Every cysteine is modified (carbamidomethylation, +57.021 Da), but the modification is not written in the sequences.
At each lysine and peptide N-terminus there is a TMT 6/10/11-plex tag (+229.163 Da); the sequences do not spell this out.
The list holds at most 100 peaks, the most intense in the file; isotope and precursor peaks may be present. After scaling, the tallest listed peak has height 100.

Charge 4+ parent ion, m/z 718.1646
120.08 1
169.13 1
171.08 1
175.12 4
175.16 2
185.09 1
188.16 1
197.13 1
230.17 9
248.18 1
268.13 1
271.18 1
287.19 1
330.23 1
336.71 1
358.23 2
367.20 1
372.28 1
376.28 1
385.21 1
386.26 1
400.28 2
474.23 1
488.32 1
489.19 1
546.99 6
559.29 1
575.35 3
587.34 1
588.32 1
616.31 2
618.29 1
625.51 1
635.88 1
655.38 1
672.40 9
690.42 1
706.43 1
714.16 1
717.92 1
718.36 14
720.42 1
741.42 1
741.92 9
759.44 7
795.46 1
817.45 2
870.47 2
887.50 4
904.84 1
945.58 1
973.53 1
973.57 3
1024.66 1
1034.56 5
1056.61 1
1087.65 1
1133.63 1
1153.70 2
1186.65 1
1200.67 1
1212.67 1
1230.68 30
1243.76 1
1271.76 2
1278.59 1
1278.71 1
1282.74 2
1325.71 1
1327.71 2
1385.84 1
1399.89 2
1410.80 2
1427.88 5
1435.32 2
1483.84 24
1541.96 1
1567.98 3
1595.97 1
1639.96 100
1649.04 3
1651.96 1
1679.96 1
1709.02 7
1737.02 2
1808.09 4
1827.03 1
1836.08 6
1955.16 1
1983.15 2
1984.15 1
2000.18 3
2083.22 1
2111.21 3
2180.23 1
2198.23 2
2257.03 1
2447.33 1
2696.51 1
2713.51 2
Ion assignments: imm. F (120.08), PV-CO internal (169.13), y1+ (175.12), SP internal (185.09), PV internal (197.13), cleaved tag (230.17), y2-NH3+ (271.18), a1+ (330.23), y6++ (336.71), b1+ (358.23), PSTV internal (385.21), y4+ (488.32), PVFQS internal (559.29), y5+ (575.35), a3+ (588.32), b3+ (616.31), y6-NH3+ (655.38), y6+ (672.40), y7-H2O+ (741.42), y7+ (759.44), y8-NH3+ (870.47), y8+ (887.50), a4+ (945.58), b4+ (973.57), y9+ (1034.56), y10+ (1133.63), y11-H2O+ (1212.67), y11+ (1230.68), y12-H2O+ (1327.71), a6+ (1399.89), b6+ (1427.88), prec++ (1435.32), b8+ (1639.96), a9+ (1709.02), b9+ (1737.02), a10+ (1808.09), b10+ (1836.08), a11+ (1955.16), b11+ (1983.15), b11+ isotope (1984.15), a12+ (2083.22), b12+ (2111.21), b13-H2O+ (2180.23), b13+ (2198.23)
Possible sequences:
1. QEEKPKPDPVFQSPSTVLR [very strong, 99%]
Elemental formula: C121[13C]12H216N29[15N]3O37; Monoisotopic mass: 2868.6318 Da; Matched intensity: 67%; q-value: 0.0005; From protein: Eukaryotic translation initiation factor 4 gamma 3 (Eif4g3, Q80XI3); Residues: 218-236

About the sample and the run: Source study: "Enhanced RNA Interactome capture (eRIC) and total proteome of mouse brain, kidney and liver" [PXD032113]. Sample organism: Mus musculus. Sample conditions: strain: C57BL/6J; genotype: wild type. The protein sample was treated with trypsin for digestion. Acquired on Orbitrap Fusion Lumos.